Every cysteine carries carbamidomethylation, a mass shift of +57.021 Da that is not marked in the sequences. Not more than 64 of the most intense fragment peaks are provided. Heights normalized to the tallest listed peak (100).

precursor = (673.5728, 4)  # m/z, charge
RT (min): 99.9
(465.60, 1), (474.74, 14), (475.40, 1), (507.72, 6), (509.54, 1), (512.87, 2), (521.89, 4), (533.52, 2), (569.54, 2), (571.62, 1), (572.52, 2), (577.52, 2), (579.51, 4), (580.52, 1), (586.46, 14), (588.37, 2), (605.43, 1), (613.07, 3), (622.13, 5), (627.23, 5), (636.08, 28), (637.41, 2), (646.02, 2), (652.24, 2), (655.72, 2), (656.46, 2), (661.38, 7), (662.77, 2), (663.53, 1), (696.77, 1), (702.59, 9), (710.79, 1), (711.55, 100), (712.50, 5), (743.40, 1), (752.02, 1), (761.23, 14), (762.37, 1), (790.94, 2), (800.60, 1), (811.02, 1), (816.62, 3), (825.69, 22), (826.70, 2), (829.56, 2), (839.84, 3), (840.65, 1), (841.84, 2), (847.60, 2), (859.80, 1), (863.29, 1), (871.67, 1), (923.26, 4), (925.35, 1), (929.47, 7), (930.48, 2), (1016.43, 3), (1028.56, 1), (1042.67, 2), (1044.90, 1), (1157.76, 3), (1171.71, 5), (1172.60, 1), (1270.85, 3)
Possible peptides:
1. IEHDTFGEIEVPADKYWGAQTER [99%]
Elemental formula: C120H175N31O40
Calculated mass: 2690.2613 Da
Precursor mass error: +0.3 ppm
Bond coverage: 6 of 22
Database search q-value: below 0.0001
Measured neutral mass: 2690.262 Da
Fragment assignments:
474.74 y12^3
521.89 b9^2
586.46 b10^2 or y5-H2O
636.08 b11^2
661.38 y6
702.59 y12-H2O^2
711.55 y12^2
761.23 y13^2
816.62 y14-H2O^2
825.69 y14^2
923.26 b16^2
929.47 b8
930.48 b8 M+1
1016.43 b17^2
1171.71 b10
1172.60 b10 M+1
1270.85 b11

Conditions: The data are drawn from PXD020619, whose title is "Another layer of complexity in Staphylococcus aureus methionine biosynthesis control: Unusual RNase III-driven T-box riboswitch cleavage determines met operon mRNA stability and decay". This one is from Staphylococcus aureus subsp. aureus str. Newman. The enzyme used for digestion was trypsin. Fragmentation used: CID. Fragments were measured at unit resolution, so match them within 0.5 m/z.